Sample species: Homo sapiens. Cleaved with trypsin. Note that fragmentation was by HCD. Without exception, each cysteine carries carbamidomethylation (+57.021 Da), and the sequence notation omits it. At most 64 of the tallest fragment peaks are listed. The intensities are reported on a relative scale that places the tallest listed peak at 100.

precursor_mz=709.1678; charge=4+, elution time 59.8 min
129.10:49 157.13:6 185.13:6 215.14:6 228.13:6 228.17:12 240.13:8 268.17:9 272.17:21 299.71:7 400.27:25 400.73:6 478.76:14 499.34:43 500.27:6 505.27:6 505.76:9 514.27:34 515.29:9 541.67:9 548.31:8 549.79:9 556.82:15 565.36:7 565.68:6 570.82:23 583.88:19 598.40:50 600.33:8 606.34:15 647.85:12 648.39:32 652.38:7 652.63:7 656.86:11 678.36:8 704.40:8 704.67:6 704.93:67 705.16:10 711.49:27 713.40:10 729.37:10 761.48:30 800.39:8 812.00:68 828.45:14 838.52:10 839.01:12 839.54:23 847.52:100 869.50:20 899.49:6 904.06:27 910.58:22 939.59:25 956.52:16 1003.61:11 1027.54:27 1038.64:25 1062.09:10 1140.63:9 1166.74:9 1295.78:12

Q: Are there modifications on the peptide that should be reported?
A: No, none to report.

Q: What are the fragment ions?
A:
272.17: y2
400.27: y3
499.34: y4
598.40: y5
299.71: y5 2+
711.49: y6
910.58: y8
1038.64: y9
1166.74: y10
583.88: y10 2+
1295.78: y11
648.39: y11 2+
704.93: y12 2+
761.48: y13 2+
812.00: y14 2+
541.67: y14 3+
847.52: y15 2+
904.06: y16 2+
939.59: y17 2+
1003.61: y18 2+
869.50: y23 3+
652.38: y23 4+
228.17: b2
600.33: b5
729.37: b6
828.45: b7
478.76: b8 2+
1027.54: b9
514.27: b9 2+
1140.63: b10
570.82: b10 2+
606.34: b11 2+
656.86: b12 2+
713.40: b13 2+
1062.09: b19 2+
838.52: y15-H2O 2+
839.01: y15-NH3 2+
505.27: b9-H2O 2+
505.76: b9-NH3 2+
647.85: b12-H2O 2+
704.40: b13-H2O 2+
157.13: int. AI-CO
185.13: int. AI
215.14: int. TL
228.13: int. VQ
652.63: y23 4+ iso1

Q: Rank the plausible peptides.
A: VKKEDEVQAIATLIEKQAQIVVKPR 98%